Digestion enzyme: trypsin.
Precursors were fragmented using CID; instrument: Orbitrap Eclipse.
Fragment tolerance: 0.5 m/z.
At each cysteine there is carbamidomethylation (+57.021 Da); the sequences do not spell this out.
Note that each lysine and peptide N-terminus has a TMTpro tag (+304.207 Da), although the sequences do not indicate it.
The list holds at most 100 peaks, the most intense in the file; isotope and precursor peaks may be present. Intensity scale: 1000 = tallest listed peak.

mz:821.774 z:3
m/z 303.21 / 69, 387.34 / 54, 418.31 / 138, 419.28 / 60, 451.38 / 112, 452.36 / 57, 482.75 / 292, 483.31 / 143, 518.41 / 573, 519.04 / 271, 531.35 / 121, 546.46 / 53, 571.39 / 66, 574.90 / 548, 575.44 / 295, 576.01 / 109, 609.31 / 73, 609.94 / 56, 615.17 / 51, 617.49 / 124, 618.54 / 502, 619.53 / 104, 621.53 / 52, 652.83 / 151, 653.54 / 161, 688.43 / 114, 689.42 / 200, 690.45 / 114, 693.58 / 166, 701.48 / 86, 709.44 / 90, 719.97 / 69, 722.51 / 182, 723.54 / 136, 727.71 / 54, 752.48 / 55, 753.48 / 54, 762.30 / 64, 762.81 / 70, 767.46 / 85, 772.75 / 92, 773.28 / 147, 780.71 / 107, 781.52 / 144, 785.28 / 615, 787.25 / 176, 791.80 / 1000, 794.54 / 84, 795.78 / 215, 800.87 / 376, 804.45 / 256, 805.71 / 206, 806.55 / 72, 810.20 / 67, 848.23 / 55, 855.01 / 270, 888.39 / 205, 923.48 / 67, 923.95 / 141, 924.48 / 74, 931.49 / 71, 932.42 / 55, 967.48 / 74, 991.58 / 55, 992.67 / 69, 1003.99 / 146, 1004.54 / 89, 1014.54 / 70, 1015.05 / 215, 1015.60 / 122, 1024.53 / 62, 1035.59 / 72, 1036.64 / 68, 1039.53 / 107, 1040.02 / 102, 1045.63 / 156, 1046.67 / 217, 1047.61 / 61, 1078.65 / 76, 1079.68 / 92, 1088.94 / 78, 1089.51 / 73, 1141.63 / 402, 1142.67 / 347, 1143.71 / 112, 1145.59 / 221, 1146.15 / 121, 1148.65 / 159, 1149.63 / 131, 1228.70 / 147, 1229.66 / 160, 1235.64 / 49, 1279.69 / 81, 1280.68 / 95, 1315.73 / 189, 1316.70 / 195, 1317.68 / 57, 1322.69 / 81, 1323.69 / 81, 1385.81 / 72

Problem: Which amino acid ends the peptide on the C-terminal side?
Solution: Arginine, i.e. R.

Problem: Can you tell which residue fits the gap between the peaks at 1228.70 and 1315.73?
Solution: Gap 87.03: serine (S), residue mass 87.03.

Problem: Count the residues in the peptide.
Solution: The peptide is 22 residues long.

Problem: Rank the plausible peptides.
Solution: AVAAAEM(ox)AISSPLLEASIDGAR
Match confidence: confident, 99%

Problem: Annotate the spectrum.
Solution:
mz,ion
303.21,y3
418.31,y4
531.35,y5
618.54,y6
689.42,y7
931.49,y9
1141.63,y11
571.39,y11(2+)
1228.70,y12
615.17,y12(2+)
1315.73,y13
546.46,b3
617.49,b4
688.43,b5
1035.59,b8
1148.65,b9
574.90,b9(2+)
1235.64,b10
1322.69,b11
701.48,b12-H2O(2+)
518.41,a3
888.39,y17(2+) or b15(2+)
923.95,y18(2+) or b16(2+)
619.53,y6 iso1
690.45,y7 iso1
1142.67,y11 iso1
1149.63,b9 iso1
1316.70,y13 iso1
1323.69,b11 iso1

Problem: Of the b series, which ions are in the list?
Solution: b3, b4, b5, b8, b9, b10 and b11.